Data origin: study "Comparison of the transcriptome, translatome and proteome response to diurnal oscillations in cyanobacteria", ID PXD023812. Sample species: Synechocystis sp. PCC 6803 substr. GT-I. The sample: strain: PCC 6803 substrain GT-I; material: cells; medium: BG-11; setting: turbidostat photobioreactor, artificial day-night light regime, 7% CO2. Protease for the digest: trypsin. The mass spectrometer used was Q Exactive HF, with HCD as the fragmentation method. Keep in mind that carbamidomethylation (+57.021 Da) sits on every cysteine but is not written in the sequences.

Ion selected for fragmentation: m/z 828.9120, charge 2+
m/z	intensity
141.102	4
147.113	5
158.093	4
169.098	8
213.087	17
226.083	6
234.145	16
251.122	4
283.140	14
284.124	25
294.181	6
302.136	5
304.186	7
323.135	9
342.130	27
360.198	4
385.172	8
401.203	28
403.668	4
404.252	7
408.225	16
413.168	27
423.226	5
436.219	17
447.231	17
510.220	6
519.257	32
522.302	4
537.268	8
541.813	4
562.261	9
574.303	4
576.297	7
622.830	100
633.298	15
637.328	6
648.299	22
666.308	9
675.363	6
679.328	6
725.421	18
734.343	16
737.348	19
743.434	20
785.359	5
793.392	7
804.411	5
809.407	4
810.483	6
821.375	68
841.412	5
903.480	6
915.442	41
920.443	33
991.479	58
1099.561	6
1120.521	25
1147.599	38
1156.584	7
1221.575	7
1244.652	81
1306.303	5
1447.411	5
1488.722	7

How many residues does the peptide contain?
Number of residues: 16.

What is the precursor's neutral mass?
The calculation (m/z − 1.00728) × 2 returns 1655.809 Da.

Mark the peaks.
141.102	a2
147.113	y1
169.098	b2
234.145	y2
284.124	b3
342.130	int PDE
385.172	a4
404.252	y4
413.168	b4
510.220	b5
574.303	y11^2+
576.297	y6
622.830	y12^2+
675.363	y7
793.392	y15^2+
804.411	y8
903.480	y9
1120.521	b11-18
1147.599	y11
1244.652	y12
1488.722	y14

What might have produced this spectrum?
APDEPPFVEVGDAVSK (99%)

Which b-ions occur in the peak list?
b2, b3, b4 and b5.